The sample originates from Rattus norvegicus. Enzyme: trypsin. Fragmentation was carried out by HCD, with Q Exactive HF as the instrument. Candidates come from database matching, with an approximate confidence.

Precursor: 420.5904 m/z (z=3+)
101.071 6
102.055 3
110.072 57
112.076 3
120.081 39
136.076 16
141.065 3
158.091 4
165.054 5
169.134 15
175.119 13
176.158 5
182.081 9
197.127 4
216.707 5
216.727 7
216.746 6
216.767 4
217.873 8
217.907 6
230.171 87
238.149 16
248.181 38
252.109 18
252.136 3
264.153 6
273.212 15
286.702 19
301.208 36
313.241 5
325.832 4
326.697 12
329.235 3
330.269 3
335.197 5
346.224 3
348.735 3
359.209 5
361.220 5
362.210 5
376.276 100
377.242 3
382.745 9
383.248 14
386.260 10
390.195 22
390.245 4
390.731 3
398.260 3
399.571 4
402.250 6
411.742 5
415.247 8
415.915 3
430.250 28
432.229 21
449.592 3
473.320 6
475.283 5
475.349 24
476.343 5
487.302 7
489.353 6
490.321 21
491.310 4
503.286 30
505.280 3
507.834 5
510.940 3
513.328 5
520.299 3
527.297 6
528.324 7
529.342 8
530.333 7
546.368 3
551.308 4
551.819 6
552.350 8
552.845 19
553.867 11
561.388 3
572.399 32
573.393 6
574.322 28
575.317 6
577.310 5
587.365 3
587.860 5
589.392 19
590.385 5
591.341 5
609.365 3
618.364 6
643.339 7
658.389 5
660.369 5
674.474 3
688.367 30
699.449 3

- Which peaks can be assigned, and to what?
  376.276 y1
475.349 y2
572.399 y3
286.702 y3^2
503.286 b2
574.322 b3
688.367 b4
362.210 a1
660.369 a4
230.171 whole tag

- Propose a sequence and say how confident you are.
  (+229.16)-C(+57.02)IANPVK(+229.16) (0.99)